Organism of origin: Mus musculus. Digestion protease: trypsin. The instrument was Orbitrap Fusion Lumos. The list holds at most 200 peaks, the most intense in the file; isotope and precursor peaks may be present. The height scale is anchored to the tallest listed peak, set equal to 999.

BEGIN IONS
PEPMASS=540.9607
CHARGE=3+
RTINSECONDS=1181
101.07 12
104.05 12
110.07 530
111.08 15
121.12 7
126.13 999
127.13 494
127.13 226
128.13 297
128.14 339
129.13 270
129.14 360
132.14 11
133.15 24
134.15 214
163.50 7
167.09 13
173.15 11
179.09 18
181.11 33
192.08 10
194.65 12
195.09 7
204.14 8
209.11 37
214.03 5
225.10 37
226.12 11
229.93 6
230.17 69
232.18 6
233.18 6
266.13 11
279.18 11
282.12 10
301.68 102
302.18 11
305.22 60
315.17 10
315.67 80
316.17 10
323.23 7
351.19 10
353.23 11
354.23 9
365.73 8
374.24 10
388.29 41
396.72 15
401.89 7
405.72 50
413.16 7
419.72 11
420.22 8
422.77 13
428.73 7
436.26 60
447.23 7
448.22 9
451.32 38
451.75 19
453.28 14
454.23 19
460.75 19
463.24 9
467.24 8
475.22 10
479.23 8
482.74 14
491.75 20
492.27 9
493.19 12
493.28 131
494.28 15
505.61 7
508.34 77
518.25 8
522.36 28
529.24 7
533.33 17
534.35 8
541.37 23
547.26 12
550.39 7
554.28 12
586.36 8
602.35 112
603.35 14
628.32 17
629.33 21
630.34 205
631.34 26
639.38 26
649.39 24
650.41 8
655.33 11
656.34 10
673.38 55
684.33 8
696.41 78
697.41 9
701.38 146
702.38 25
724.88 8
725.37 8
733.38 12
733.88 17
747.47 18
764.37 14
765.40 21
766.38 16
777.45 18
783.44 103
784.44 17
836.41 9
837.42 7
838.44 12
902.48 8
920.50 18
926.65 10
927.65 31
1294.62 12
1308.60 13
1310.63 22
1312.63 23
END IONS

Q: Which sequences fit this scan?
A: [+304.2071]-MGHAHSGMGK[+304.2071] 99%

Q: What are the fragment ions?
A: y1 +K[+304.2071] = 451.32, y2 +G = 508.34, y3 +M = 639.38, y4 +G = 696.41, y5 +S = 783.44, y6 +H = 920.50, y6++ = 460.75, b1 +[+304.2071]-M = 436.26, b2 +G = 493.28, b3 +H = 630.34, b3++ = 315.67, b4 +A = 701.38, b4++ = 351.19, b5 +H = 838.44, b5++ = 419.72, b6++ +S = 463.24, b7++ +G = 491.75, y6-H2O = 902.48, y6-H2O++ = 451.75, b6-H2O++ = 454.23, b7-H2O++ = 482.74, a3 = 602.35, a4 = 673.38, internal-GH-CO = 167.09, internal-HA-CO = 181.11, internal-GH = 195.09, internal-HA = 209.11, internal-HS = 225.10, internal-GHA = 266.13, internal-HSG = 282.12, internal-HSGM = 413.16, imm. M = 104.05, imm. H = 110.07, tag ion = 305.22, tag reporter = 126.13, tag reporter = 127.13, tag reporter = 127.13, tag reporter = 128.13, tag reporter = 128.14, tag reporter = 129.13, tag reporter = 129.14, tag reporter = 132.14, tag reporter = 133.15, tag reporter = 134.15, imm. H M+1 = 111.08, b3++ M+1 = 316.17, b2 M+1 = 494.28, a3 M+1 = 603.35, b3 M+1 = 631.34, y4 M+1 = 697.41, b4 M+1 = 702.38, y5 M+1 = 784.44

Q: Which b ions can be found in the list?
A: b1, b2, b3, b4, b5, b6 and b7.

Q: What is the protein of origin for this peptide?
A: Synapsin-1 (Syn1, O88935), residues 270 to 279.

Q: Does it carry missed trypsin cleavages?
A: The peptide contains none.